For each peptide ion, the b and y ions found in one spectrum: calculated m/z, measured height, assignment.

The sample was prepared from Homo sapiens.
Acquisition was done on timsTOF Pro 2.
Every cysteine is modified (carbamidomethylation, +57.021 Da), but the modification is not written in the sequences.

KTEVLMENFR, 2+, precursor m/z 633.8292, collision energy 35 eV
[230.150, 19%] b2; [322.187, 15%] y2; [359.193, 28%] b3; [436.230, 38%] y3; [458.261, 22%] b4; [565.273, 22%] y4; [571.345, 21%] b5; [696.313, 100%] y5;
[702.385, 24%] b6; [809.397, 88%] y6; [831.428, 8%] b7; [908.466, 47%] y7; [1037.508, 58%] y8; [1138.556, 42%] y9

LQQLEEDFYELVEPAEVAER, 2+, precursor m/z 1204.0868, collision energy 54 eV
[370.208, 57%] b3; [474.267, 53%] y4; [483.293, 64%] b4; [612.335, 42%] b5; [741.378, 31%] b6; [771.400, 66%] y7; [856.405, 41%] b7; [900.442, 59%] y8;
[999.511, 27%] y9; [1003.473, 100%] b8; [1112.595, 39%] y10; [1166.536, 30%] b9; [1295.579, 26%] b10; [1404.701, 6%] y12; [1551.769, 39%] y13

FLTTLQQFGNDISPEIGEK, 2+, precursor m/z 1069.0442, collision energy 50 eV
[333.177, 100%] y3; [446.261, 71%] y4; [463.255, 22%] b4; [672.356, 96%] y6; [704.398, 99%] b6; [759.388, 71%] y7; [832.456, 94%] b7; [872.472, 48%] y8;
[987.499, 89%] y9; [1150.589, 52%] b10; [1158.564, 29%] y11

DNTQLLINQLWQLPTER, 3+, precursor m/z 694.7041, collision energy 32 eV
[331.125, 25%] b3; [502.262, 100%] y4; [572.267, 42%] b5; [585.817, 53%] y9(2+); [615.346, 40%] y5; [685.352, 47%] b6; [743.405, 42%] y6; [798.436, 28%] b7;
[929.484, 33%] y7; [1040.537, 58%] b9; [1042.568, 4%] y8; [1170.627, 33%] y9

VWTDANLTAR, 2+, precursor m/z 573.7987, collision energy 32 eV
[286.155, 60%] b2; [347.204, 30%] y3; [387.203, 17%] b3; [460.288, 47%] y4; [573.267, 53%] b5; [574.331, 59%] y5; [645.368, 72%] y6; [760.395, 100%] y7;
[861.442, 19%] y8; [1047.522, 30%] y9

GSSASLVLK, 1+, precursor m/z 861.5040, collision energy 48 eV
[359.265, 99%] y3; [472.349, 100%] y4; [503.246, 15%] b6; [559.381, 38%] y5; [602.314, 91%] b7; [630.419, 50%] y6; [715.398, 86%] b8; [717.451, 52%] y7

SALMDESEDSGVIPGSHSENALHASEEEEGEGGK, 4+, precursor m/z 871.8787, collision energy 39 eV
[261.156, 58%] y3; [518.228, 54%] b5; [686.305, 19%] y13(2+); [1075.965, 100%] y21(2+); [1121.459, 20%] y11; [1122.426, 61%] b11; [1132.507, 75%] y22(2+); [1182.524, 61%] b23(2+);
[1210.552, 33%] y24(2+); [1258.518, 52%] y12

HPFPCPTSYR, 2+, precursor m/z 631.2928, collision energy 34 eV
[235.119, 11%] b2; [382.187, 47%] b3; [425.214, 41%] y3; [623.315, 30%] y5; [639.271, 30%] b5; [783.345, 34%] y6; [837.371, 9%] b7; [880.398, 100%] y7;
[1027.467, 29%] y8; [1087.467, 29%] b9; [1124.519, 51%] y9

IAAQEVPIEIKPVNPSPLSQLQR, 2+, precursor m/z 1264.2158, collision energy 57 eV
[384.224, 43%] b4; [416.262, 45%] y3; [513.267, 100%] b5; [612.335, 14%] b6; [631.352, 56%] y5; [1025.574, 51%] y9; [1139.617, 7%] y10; [1335.738, 41%] y12;
[1502.858, 45%] b14